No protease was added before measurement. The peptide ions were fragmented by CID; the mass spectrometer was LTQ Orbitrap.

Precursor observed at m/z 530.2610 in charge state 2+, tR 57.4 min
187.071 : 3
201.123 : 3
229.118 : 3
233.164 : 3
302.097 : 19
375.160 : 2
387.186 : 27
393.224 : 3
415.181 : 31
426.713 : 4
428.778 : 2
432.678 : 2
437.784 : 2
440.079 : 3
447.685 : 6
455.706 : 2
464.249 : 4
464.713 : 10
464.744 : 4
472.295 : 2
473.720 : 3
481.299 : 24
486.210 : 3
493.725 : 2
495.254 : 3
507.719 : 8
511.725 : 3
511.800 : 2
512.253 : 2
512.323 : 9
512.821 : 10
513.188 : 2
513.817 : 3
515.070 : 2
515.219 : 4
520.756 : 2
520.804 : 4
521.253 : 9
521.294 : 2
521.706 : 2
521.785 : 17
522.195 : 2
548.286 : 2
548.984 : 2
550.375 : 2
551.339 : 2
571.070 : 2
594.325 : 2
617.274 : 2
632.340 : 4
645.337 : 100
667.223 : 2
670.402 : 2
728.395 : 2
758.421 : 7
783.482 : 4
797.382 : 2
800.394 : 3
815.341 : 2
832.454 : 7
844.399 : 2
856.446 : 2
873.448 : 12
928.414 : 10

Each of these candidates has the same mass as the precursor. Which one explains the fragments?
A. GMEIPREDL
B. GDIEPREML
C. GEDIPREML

C, peptide GEDIPREML.

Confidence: high
Fragment assignments:
mz,ion
548.29,y4
645.34,y5
758.42,y6
873.45,y7
187.07,b2
302.10,b3
415.18,b4
797.38,b7
928.41,b8
464.71,b8(2+)
455.71,b8-18(2+)
387.19,a4
521.25,p-18(2+)
201.12,DI-28 internal
229.12,DI internal